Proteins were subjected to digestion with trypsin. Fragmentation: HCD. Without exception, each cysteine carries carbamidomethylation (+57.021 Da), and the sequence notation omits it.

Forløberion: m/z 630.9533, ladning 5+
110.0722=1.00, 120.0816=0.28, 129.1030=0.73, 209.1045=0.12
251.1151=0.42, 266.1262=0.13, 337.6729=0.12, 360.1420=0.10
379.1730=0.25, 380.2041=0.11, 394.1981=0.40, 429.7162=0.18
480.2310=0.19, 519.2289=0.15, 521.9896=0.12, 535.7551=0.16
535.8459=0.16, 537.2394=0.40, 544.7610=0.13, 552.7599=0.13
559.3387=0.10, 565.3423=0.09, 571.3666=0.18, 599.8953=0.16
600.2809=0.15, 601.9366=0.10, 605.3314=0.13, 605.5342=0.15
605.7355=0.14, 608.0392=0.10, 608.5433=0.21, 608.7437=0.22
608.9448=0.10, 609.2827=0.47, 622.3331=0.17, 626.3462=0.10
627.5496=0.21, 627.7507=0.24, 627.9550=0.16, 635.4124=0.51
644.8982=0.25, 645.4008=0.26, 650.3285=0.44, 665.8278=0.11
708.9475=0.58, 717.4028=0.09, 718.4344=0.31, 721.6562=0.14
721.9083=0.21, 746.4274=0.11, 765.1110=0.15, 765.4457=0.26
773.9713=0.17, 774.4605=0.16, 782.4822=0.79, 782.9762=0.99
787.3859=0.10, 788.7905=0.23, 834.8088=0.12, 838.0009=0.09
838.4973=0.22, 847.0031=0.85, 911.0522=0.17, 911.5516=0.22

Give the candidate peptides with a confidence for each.
(ac)-AHQTGIHATEELKEFFAKARAGSVRLIK
Reliability: secure
Alternative assignments: none

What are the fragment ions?
ion	m/z
H immonium	110.0722
y15++	847.0031
y14++	782.4822
y1-H2O	129.1030
y13++	708.9475
y12++	635.4124
b11++	609.2827
b6	650.3285
b2	251.1151
b5	537.2394
b7++	394.1981
F immonium	120.0816
y20+++ M+1	765.4457
y17+++	645.4008
b3	379.1730
prec-NH3^5 M+1	627.7507
y21+++	788.7905
y16++ M+1	911.5516
y15-NH3++	838.4973
prec-NH3^5	627.5496
b8++	429.7162
y16++	911.0522
y14-NH3++	773.9713
a6	622.3331
b10-H2O++	535.7551
y10++	535.8459
prec-NH3^5 M+2	627.9550
y11++	599.8953
b11-H2O++	600.2809
b5-H2O	519.2289
y20+++	765.1110
b10++	544.7610
int HQ	266.1262
int HA	209.1045
y14+++	521.9896
b12++	665.8278
b7	787.3859
int TEE	360.1420
y15-H2O++	838.0009

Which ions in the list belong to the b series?
b2, b3, b5, b6, b7, b8, b10, b11 and b12.

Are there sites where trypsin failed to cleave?
n = 4; after K13, K18, R20 and R25.

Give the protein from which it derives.
Twinfilin-2 (TWF2, Q6IBS0), residues 2 to 29.